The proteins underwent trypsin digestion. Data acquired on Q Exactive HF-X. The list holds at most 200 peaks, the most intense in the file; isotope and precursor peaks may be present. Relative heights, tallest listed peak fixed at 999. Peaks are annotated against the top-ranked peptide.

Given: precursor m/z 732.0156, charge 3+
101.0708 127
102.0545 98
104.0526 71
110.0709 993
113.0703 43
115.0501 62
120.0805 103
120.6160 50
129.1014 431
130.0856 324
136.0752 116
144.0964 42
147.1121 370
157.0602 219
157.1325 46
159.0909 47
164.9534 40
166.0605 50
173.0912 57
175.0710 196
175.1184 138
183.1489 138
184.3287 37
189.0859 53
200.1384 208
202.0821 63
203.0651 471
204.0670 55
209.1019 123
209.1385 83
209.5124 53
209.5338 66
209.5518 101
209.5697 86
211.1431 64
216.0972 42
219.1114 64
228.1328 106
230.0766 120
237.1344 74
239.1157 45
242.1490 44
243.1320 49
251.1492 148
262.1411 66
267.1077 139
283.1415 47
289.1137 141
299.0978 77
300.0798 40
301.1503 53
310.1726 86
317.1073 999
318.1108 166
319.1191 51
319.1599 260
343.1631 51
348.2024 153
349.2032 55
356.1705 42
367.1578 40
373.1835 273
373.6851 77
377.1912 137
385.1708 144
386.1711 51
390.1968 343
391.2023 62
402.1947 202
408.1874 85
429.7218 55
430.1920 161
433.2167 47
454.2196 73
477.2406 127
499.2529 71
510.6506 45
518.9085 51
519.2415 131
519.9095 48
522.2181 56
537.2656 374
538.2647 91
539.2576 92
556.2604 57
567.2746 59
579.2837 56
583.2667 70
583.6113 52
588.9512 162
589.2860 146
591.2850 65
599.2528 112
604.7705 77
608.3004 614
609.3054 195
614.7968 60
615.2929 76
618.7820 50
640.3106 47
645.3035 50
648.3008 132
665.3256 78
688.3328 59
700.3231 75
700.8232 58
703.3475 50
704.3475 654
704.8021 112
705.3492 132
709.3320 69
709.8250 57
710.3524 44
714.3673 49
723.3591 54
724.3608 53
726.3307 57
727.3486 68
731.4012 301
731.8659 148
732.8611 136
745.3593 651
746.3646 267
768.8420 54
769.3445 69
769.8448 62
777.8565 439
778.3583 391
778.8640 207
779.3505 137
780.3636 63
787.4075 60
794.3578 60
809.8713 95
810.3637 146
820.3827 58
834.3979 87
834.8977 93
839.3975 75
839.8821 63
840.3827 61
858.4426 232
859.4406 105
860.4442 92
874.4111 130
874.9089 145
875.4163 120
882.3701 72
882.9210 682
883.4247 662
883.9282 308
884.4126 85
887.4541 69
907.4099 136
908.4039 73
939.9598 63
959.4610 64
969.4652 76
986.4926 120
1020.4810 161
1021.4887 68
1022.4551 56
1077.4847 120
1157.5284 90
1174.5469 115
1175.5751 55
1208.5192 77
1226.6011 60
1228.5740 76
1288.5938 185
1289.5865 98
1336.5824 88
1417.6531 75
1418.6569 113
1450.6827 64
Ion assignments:
y1 +K	147.1121
y2 +D	262.1411
y3 +G	319.1599
y4 +A	390.1968
y5 +F	537.2656
y6 +A	608.3004
y7 +H	745.3593
y7++	373.1835
y8 +I	858.4426
y8++	429.7218
y9 +Q	986.4926
y11 +GM	1174.5469
y12 +N	1288.5938
y13 +E	1417.6531
y13++	709.3320
y14++ +H	777.8565
y15++ +L	834.3979
y16++ +P	882.9210
b2 +SD	203.0651
b3 +N	317.1073
b4 +L	430.1920
b9	1020.4810
b10 +G	1077.4847
b10++	539.2576
b11 +M	1208.5192
b11++	604.7705
b12 +Q	1336.5824
y1-H2O	129.1014
y1-NH3	130.0856
y3-H2O	301.1503
y7-H2O	727.3486
y9-NH3	969.4652
y11-NH3	1157.5284
y13-H2O++	700.3231
y14-H2O++	768.8420
y14-NH3++	769.3445
y16-NH3++	874.4111
b3-H2O	299.0978
b3-NH3	300.0798
b15-H2O++	820.3827
a2	175.0710
a3	289.1137
a4	402.1947
precursor-NH3+++	726.3307
int LP-CO	183.1489
int NL-CO	200.1384
int DN-CO	202.0821
int HA	209.1019
int LP	211.1431
int AF	219.1114
int NL	228.1328
int DN	230.0766
int QI	242.1490
int LH	251.1492
int HE	267.1077
int PLH	348.2024
int HAF	356.1705
int PLHE	477.2406
int PLHEN	591.2850
Imm-Q	101.0708
Imm-E	102.0545
Imm-M	104.0526
Imm-H	110.0709
Imm-F	120.0805
b2 iso1	204.0670
b3 iso1	318.1108
int PLH iso1	349.2032
y7++ iso1	373.6851
y4 iso1	391.2023
y5 iso1	538.2647
y6 iso1	609.3054
y13-H2O++ iso1	700.8232
y7 iso1	746.3646
y14-NH3++ iso1	769.8448
y14++ iso1	778.3583
y14++ iso2	778.8640
y15++ iso1	834.8977
y8 iso1	859.4406
y8 iso2	860.4442
y16-NH3++ iso1	874.9089
y16-NH3++ iso2	875.4163
y16++ iso1	883.4247
y16++ iso2	883.9282
b9 iso1	1021.4887
y12 iso1	1289.5865
y13 iso1	1418.6569
Suggested sequence: SDNLPLHENGMQIHAFAGDK, probability 99%
Monoisotopic mass: 2193.0273 Da; Intensity explained: 68%; Observed mass: 2193.025 Da; Residues the ladder does not order: S1-D2